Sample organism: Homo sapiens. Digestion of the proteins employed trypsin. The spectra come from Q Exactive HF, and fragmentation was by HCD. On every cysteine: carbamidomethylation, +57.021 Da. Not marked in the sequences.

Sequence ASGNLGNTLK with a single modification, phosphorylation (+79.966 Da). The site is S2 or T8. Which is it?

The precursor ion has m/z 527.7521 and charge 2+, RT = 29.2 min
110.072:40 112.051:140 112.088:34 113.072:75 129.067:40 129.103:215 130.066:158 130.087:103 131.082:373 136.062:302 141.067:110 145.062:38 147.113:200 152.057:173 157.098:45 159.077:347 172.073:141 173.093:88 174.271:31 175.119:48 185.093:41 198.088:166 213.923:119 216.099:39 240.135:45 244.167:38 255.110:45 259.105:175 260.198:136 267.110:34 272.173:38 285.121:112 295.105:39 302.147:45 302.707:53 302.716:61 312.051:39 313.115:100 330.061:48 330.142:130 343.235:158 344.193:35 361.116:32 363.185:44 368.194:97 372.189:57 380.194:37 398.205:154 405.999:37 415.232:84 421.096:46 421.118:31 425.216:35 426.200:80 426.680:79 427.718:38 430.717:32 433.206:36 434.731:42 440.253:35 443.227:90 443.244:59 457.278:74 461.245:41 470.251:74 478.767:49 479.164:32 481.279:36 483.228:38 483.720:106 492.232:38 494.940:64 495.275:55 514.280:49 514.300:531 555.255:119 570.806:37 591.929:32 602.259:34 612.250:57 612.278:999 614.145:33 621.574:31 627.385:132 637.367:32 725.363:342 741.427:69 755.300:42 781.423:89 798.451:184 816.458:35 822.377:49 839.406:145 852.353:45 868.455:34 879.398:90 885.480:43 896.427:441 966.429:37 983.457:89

The modification is placed on T8, which gives ASGNLGNT[Phospho]LK. b2 at 159.077, y5 at 612.278 and y8 at 896.427: consistent with T8, not with S2.

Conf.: near certain
Peak labels:
mz,ion
147.113,y1
260.198,y2
555.255,y4
612.278,y5
725.363,y6
363.185,y6²⁺
839.406,y7
896.427,y8
983.457,y9
492.232,y9²⁺
159.077,b2
216.099,b3
330.142,b4
443.227,b5
129.103,y1-H2O
130.087,y1-NH3
343.235,y3-H3PO4
457.278,y4-H3PO4
514.300,y5-H3PO4
627.385,y6-H3PO4
741.427,y7-H3PO4
822.377,y7-NH3
798.451,y8-H3PO4
879.398,y8-NH3
885.480,y9-H3PO4
966.429,y9-NH3
443.244,y9-H3PO4²⁺
483.720,y9-NH3²⁺
141.067,b2-H2O
198.088,b3-H2O
313.115,b4-NH3
425.216,b5-H2O
426.200,b5-NH3
131.082,a2
302.147,a4
415.232,a5
478.767,precursor-H3PO4²⁺
145.062,int. SG
172.073,int. GN
259.105,int. SGN
267.110,int. T[Phospho]L-CO
295.105,int. T[Phospho]L
372.189,int. SGNL